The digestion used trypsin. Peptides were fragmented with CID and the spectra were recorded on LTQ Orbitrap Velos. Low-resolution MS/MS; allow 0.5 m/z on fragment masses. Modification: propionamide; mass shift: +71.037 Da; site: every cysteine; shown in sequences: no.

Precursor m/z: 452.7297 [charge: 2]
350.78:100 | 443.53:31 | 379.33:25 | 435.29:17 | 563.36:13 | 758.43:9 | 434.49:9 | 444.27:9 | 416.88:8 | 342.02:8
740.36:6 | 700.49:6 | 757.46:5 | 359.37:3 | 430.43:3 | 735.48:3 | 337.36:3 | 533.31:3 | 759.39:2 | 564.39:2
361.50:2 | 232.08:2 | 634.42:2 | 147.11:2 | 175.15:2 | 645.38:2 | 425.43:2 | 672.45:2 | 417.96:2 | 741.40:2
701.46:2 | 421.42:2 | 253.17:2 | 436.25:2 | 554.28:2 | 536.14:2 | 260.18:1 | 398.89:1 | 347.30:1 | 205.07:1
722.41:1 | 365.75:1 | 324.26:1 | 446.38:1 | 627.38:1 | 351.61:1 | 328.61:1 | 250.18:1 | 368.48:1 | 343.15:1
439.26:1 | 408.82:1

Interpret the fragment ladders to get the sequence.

With m/z 452.7297 and charge 2+, the precursor has a neutral mass of 903.445 Da.

y series, reading in from the C-terminus, initial value water plus a proton (19.018):
y1 147.11: +128.09 = K/Q
y3 361.50: +214.39 = a mass that would fit D + V, or L/I + T
y5 563.36: +201.86 = a mass that would fit A + M, or D + S, or T + T
y6 700.49: +137.13 = H
y7 757.46: +56.97 = G
MH+ minus the last y ion: 146.99 = F

Take a proton (1.007) as the start and read the b series from the N-terminus:
b ion 645.38: +644.37 = a stretch of undetermined residues
b ion 758.43: +113.05 = L/I
Step from the last b ion to MH+ less water: 128.01 = K/Q

Between the cleavages of b 645.38 and y 361.50, by the precursor mass: 101.42 = T

These singly charged ions give only part of the sequence: FGH<gap 201.86>TL(K/Q). Each L may be isoleucine.

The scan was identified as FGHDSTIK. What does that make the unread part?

DS weighs 202.059, for the gap of 201.86.
Its calculated mass is 903.445 Da, and the precursor gives 903.445.

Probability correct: 99%
Fragment annotation: y1 = 147.11 | y3 = 361.50 | y5 = 563.36 | y6 = 700.49 | y6++ = 350.78 | y7 = 757.46 | y7++ = 379.33 | b6 = 645.38 | b7 = 758.43 | y4-H2O = 430.43 | precursor-H2O++ = 443.53 | y5 isotope = 564.39 | y6 isotope = 701.46 | b7 isotope = 759.39